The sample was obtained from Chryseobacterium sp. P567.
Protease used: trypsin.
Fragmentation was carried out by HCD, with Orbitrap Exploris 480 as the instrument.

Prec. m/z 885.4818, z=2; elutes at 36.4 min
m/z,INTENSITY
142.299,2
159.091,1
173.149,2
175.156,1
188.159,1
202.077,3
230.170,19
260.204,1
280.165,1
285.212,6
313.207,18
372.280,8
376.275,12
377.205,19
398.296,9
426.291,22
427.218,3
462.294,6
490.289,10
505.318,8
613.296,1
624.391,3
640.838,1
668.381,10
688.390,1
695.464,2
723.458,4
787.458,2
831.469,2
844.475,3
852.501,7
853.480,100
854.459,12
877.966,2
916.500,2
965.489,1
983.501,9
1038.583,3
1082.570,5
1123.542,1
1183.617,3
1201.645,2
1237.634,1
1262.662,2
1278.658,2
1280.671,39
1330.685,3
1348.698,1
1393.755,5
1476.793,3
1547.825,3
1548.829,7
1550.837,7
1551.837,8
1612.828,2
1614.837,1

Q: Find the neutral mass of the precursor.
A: From (m/z − 1.00728) × 2 we get 1768.949 Da.

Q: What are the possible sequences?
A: (+229.16)-M(+15.99)IPTVEWYEK(+229.16)
Reliability: confident

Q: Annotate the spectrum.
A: [(159.091, "Imm-W"), (230.170, "tag ion"), (376.275, "y1"), (377.205, "b1"), (426.291, "b2-CH4SO"), (427.218, "internal PTVE"), (462.294, "a2"), (490.289, "b2"), (505.318, "y2"), (613.296, "internal PTVEW"), (624.391, "b4-CH4SO"), (640.838, "y8^2+"), (668.381, "y3"), (688.390, "b4"), (723.458, "b5-CH4SO"), (787.458, "b5"), (852.501, "b6-CH4SO"), (853.480, "p-CH4SO^2+"), (854.459, "y4"), (916.500, "b6"), (965.489, "y5-H2O"), (983.501, "y5"), (1038.583, "b7-CH4SO"), (1082.570, "y6"), (1183.617, "y7"), (1201.645, "b8-CH4SO"), (1262.662, "y8-H2O"), (1280.671, "y8"), (1330.685, "b9-CH4SO"), (1393.755, "y9")]

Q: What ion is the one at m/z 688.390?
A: m/z 688.390 = b4; the first 4 residues (MIPT), charge 1+.